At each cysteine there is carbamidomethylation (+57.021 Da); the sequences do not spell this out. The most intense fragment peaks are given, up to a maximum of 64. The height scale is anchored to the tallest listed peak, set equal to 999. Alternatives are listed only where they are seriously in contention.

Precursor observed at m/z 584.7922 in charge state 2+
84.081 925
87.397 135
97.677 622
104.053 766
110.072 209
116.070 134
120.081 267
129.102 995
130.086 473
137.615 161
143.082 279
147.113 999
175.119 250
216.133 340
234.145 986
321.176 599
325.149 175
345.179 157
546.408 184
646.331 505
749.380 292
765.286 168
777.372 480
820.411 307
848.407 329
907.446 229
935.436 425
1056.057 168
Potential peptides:
1) RFSPASMASSK [99%]
Mods: none
Chemical formula: C49H81N15O16S
Calculated monoisotopic mass: 1167.5706 Da
Error: -0.7 ppm
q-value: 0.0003
Stretches of unproven order: R1-S6
Interpreted peaks: 84.081 is imm. K-NH3, 104.053 is imm. M, 120.081 is imm. F, 129.102 is y(1)-H2O, 130.086 is y(1)-NH3, 147.113 is y(1), 216.133 is y(2)-H2O, 234.145 is y(2), 321.176 is y(3), 646.331 is b(6), 749.380 is a(7), 777.372 is b(7), 820.411 is a(8), 848.407 is b(8), 907.446 is a(9), 935.436 is b(9)

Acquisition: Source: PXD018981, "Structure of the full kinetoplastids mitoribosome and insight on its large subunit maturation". Organisms in this study: Leishmania tarentolae and Trypanosoma cruzi cruzi. The protease here was trypsin. Note that the data were acquired on Q Exactive with HCD fragmentation.